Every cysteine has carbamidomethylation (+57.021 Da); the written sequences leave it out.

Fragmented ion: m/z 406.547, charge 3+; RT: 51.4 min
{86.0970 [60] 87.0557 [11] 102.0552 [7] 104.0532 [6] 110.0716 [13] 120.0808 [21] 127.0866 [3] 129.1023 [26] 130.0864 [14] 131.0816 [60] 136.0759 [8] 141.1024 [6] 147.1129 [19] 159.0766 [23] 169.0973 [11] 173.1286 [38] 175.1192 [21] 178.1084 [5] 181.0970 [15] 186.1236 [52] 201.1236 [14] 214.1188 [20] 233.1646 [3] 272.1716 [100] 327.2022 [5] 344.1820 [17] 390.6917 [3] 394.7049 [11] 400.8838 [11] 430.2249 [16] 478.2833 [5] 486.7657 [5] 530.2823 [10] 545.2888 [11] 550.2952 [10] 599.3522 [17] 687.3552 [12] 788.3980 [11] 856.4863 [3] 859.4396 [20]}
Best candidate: SASIATHEFVR [99%]
Modified residues: none | Chemical formula: C53H84N16O17 | Calculated mass: 1216.6200 Da | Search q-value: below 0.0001 | Measured neutral mass: 1216.619 Da
Identified fragments:
86.0970,immonium L/I
102.0552,immonium E
110.0716,immonium H
120.0808,immonium F
131.0816,a2
159.0766,b2
173.1286,internal-SI-28
175.1192,y1
201.1236,internal-SI
344.1820,y5^2
394.7049,y6^2
430.2249,b5
486.7657,y8^2
530.2823,y9^2
550.2952,y4
687.3552,y5
788.3980,y6
859.4396,y7

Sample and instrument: Sample species: Nematostella vectensis. Digest: trypsin. Instrument and fragmentation method: Q Exactive, HCD.